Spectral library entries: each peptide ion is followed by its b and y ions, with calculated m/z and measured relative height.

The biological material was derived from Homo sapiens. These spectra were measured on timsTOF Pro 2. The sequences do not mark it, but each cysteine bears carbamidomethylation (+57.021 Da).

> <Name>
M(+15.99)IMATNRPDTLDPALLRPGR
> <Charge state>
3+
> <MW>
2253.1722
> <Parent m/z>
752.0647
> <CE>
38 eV
329.1932|35 = y3
392.1672|100 = b3
440.2798|62 = y8^2+
710.8990|57 = y13^2+
711.4624|25 = y6
782.4995|57 = y7
834.3961|35 = b7
879.5523|8 = y8
932.0134|45 = y17^2+
1375.6344|16 = b12

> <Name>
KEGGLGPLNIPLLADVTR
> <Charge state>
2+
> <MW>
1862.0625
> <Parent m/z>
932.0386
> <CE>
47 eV
375.2350|100 = y3
485.2718|70 = b5
542.2933|98 = b6
674.3832|10 = y6
752.4301|87 = b8
866.4730|10 = b9
884.5200|26 = y8
979.5571|47 = b10
997.6041|66 = y9
1321.7838|49 = y12

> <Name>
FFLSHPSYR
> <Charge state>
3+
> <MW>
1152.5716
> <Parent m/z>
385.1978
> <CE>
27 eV
261.6372|45 = y4^2+
330.1666|92 = y5^2+
338.1823|24 = y2
425.2143|29 = y3
430.2247|42 = y7^2+
503.7589|70 = y8^2+
522.2671|100 = y4
659.3260|33 = y5
746.3580|80 = y6
859.4421|33 = y7

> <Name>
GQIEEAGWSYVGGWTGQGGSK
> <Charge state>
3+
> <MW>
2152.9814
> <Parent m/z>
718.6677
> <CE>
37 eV
348.1878|35 = y4
428.2140|65 = b4
476.2463|43 = y5
533.2678|92 = y6
628.2937|70 = b6
634.3155|100 = y7
685.3151|35 = b7
763.8548|60 = y15^2+
820.3948|39 = y8
863.8947|61 = y17^2+
871.3945|46 = b8
877.4163|85 = y9
934.4377|82 = y10
958.4265|41 = b9
1033.5061|48 = y11
1121.4899|27 = b10
1196.5695|62 = y12
1283.6014|38 = y13
1597.7394|32 = y16

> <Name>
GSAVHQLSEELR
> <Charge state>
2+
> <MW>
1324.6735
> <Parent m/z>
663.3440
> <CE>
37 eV
417.2456|34 = y3
452.2252|21 = b5
546.2882|43 = y4
580.2838|24 = b6
633.3203|100 = y5
693.3679|24 = b7
746.4043|34 = y6
874.4629|51 = y7
909.4424|36 = b9
1011.5218|74 = y8
1038.4851|43 = b10
1110.5902|26 = y9
1151.5691|51 = b11

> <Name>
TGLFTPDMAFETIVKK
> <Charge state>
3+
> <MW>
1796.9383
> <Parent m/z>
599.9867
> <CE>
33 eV
272.1605|40 = b3
275.2078|53 = y2
359.2289|45 = y6^2+
374.2762|59 = y3
432.7631|57 = y7^2+
487.3603|37 = y4
520.2766|39 = b5
533.8019|51 = y9^2+
588.4079|55 = y5
639.8417|100 = y11^2+
690.3656|43 = y12^2+
717.4505|46 = y6
732.3563|36 = b7
763.8998|30 = y13^2+
863.3968|16 = b8
864.5189|40 = y7
934.4339|17 = b9
935.5560|62 = y8
1066.5966|44 = y9
1181.6234|58 = y10
1278.6763|48 = y11
1379.7239|42 = y12

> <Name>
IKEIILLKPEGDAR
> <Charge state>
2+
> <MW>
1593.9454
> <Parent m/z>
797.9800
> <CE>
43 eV
246.1561|74 = y2
371.2289|71 = b3
484.3130|59 = b4
597.3970|50 = b5
644.2998|90 = y6
710.4811|86 = b6
772.3948|77 = y7
823.5651|59 = b7
885.4789|49 = y8
951.6601|100 = b8
998.5629|21 = y9
1111.6470|41 = y10
1224.7311|76 = y11
1349.8038|9 = b12
1353.7737|39 = y12

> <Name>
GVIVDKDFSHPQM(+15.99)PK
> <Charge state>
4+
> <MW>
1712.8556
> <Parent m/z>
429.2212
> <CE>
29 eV
308.6598|76 = y5^2+
391.2010|100 = y3
519.2595|11 = y4
615.8004|95 = y10^2+
616.3123|50 = y5
784.3823|31 = b14^2+
840.4033|73 = y7
1102.4987|77 = y9

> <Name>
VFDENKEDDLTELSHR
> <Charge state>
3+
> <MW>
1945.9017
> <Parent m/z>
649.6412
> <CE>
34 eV
312.1779|29 = y2
321.1719|40 = y5^2+
362.1711|26 = b3
399.2099|79 = y3
485.7513|22 = y8^2+
512.2939|51 = y4
546.7277|55 = b9^2+
603.2697|38 = b10^2+
605.2566|13 = b5
641.3365|100 = y5
671.8335|37 = y11^2+
728.8550|51 = y12^2+
742.3842|44 = y6
774.8569|29 = b13^2+
793.3763|62 = y13^2+
850.8897|41 = y14^2+
855.4683|28 = y7
862.3941|31 = b7
924.4240|64 = y15^2+
970.4952|20 = y8
977.4211|4 = b8
1085.5222|20 = y9
1092.4480|18 = b9
1205.5321|16 = b10
1214.5648|17 = y10
1306.5797|11 = b11
1342.6598|46 = y11

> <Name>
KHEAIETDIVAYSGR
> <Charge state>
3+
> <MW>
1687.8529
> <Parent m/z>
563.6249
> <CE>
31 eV
232.1404|22 = y2
319.1725|9 = y3
462.7247|35 = b8^2+
466.2408|39 = b4
482.2358|8 = y4
519.2667|44 = b9^2+
553.2729|26 = y5
568.8010|34 = b10^2+
579.3250|20 = b5
652.3413|100 = y6
708.3675|13 = b6
765.4254|30 = y7
809.4152|44 = b7
880.4523|39 = y8
924.4421|54 = b8
981.5000|33 = y9
1037.5262|17 = b9
1110.5426|34 = y10
1136.5946|7 = b10

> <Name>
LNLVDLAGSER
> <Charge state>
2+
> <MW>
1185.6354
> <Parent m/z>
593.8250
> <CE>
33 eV
228.1343|11 = b2
341.2183|55 = b3
391.1936|19 = y3
448.2150|22 = y4
519.2521|19 = y5
555.3137|16 = b5
632.3362|21 = y6
668.3978|18 = b6
747.3632|100 = y7
846.4316|22 = y8
959.5156|16 = y9
1073.5586|21 = y10

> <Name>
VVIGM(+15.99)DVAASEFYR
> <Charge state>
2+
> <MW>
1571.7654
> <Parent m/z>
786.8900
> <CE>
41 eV
199.1441|100 = b2
701.3253|38 = y5
730.3804|69 = b7
772.3624|58 = y6
801.4175|14 = b8
843.3995|33 = y7
942.4680|42 = y8
1057.4949|17 = y9
1204.5303|76 = y10
1235.5977|37 = b12
1261.5518|58 = y11
1374.6359|70 = y12